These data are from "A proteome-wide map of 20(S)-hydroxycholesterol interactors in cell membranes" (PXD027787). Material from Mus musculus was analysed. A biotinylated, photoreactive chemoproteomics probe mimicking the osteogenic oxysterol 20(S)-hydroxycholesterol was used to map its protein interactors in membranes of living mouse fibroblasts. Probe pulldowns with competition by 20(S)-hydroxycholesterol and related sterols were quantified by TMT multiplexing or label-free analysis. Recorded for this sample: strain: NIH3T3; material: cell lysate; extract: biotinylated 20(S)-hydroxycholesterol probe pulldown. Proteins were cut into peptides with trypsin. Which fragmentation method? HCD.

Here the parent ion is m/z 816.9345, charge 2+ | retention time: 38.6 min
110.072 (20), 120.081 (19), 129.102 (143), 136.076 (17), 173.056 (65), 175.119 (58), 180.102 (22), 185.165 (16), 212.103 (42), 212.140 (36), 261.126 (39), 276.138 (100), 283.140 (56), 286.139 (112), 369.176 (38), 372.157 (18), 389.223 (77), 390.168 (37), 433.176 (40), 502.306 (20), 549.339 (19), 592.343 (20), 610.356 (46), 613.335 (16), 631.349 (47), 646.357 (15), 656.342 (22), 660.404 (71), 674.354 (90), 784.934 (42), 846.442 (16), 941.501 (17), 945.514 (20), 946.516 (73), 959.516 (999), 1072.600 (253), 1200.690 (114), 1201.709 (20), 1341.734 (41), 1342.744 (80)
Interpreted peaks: 175.119 = y1; 660.404 = y6; 959.516 = y9; 1072.600 = y10; 1200.690 = y11; 173.056 = b1; 286.139 = b2; 433.176 = b3; 674.354 = b5; 941.501 = y9-H2O; 592.343 = y11-NH3^2; 369.176 = b3-CH4SO; 610.356 = b5-CH4SO; 656.342 = b5-H2O; 646.357 = a5; 784.934 = precursor-CH4SO^2; 261.126 = internal-LM[Oxidation]; 276.138 = internal-M[Oxidation]K; 389.223 = internal-LM[Oxidation]K; 502.306 = internal-LM[Oxidation]KL
Call: [Carbamyl]-ELM[Oxidation]KLPSDVVTSVR - 0.90
Mods: carbamylation on the N-terminus and oxidation on M3
Theoretical neutral mass: 1631.8553 Da
Explained intensity: 75%
Cleavages seen: 7 of 13
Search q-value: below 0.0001
Taxon: Mus musculus
Precursor neutral mass: 1631.854 Da
Order not shown by the fragments: P6-D8, V9-V13